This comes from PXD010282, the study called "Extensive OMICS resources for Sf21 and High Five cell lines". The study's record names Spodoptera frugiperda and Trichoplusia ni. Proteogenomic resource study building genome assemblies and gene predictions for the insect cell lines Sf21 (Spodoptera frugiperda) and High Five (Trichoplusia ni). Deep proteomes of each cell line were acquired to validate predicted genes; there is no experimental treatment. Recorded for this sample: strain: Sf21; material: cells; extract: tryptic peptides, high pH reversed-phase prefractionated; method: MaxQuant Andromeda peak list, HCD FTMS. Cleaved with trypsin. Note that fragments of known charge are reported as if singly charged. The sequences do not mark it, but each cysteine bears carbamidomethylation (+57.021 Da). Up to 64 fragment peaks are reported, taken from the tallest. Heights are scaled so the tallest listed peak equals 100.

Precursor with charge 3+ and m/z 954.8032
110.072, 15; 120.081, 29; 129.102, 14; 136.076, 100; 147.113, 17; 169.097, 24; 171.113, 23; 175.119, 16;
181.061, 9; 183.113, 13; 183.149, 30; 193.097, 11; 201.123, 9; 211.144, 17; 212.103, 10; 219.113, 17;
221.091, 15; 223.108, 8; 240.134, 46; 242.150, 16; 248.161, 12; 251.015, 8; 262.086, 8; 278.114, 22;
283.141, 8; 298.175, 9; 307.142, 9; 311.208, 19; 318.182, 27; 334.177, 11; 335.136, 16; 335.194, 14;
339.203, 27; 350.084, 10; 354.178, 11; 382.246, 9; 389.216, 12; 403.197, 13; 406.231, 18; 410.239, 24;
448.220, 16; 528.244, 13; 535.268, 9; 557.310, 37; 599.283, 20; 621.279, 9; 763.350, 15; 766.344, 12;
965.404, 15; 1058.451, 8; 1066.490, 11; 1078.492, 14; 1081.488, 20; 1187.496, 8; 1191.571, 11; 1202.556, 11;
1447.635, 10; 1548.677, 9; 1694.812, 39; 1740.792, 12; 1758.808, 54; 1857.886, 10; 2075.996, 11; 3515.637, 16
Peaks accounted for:
147.113	y1 +K
248.161	y2 +T
335.194	y3 +S
406.231	y4 +A
535.268	y5 +E
1081.488	y10
1548.677	y14
1758.808	y16 +PI
1857.886	y17 +V
2075.996	y19 +AF
171.113	b2 +IG
334.177	b3 +Y
448.220	b4 +N
129.102	y1-H2O
1694.812	y16-CH4SO
1740.792	y16-H2O
528.244	b5-NH3
599.283	b6-NH3
240.134	int PAA
242.150	int AAV
283.141	int NPA
298.175	int PIS
318.182	int VAF
335.136	int GYN
339.203	int PAAV
354.178	int NPAA
410.239	int PAAVA
557.310	int PAAVAF
110.072	imm(H)
120.081	imm(F)
136.076	imm(Y)
Peptide matches:
#1 IGYNPAAVAFVPISGWHGDNM[Oxidation]LEASTK selected as M+1 (0.95)
Modified residues: oxidation on M21 | Formula: C129H193N33O39S | Theoretical neutral mass: 2860.3854 Da | Explained intensity: 62% | Bonds covered: 13 of 26